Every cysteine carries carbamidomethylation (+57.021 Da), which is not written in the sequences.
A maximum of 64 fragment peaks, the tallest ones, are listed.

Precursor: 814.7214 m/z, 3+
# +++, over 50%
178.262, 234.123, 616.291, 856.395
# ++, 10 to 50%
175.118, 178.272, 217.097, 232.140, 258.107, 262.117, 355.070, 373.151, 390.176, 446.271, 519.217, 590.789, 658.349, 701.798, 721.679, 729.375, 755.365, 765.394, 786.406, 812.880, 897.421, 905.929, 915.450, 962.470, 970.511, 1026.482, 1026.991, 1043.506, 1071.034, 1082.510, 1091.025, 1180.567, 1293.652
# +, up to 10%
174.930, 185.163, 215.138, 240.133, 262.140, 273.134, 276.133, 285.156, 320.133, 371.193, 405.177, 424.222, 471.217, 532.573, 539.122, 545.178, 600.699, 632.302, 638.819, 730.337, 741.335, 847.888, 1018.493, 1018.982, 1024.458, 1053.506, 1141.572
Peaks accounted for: y1 175.118, y2 232.140, y4 446.271, y6 658.349, y7 786.406, y8 915.450, y9 1043.506, y10 1180.567, y10 2+ 590.789, y11 1293.652, y13 2+ 755.365, y14 2+ 812.880, y15 2+ 856.395, y16 2+ 905.929, y17 2+ 962.470, y18 2+ 1026.991, y19 2+ 1091.025, b2 262.117, b3 390.176, b4 519.217, b5 632.302, y9-NH3 1026.482, y11-NH3 2+ 638.819, y15-NH3 2+ 847.888, y16-NH3 2+ 897.421, y19-NH3 2+ 1082.510, b3-NH3 373.151, a2 234.123, internal TL 215.138, internal QE 258.107, internal FQ 276.133, internal QEL 371.193, internal FQE 405.177
Ranking: {"NFQELVSDSELHQEQPDTLGR": "99%"}
Modified residues: none
Formula: C103H160N30O39
Theoretical neutral mass: 2441.1459 Da
Precursor error: -1.4 ppm
Explained intensity: 63%
Bonds covered: 16 of 20
Protein: Reticulon (RTN3, A0A2I3LIZ9)
Location: 554-574

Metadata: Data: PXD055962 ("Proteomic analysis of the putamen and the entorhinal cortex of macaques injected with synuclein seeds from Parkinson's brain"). The protease here was trypsin. These are HCD spectra acquired on Orbitrap Fusion Lumos.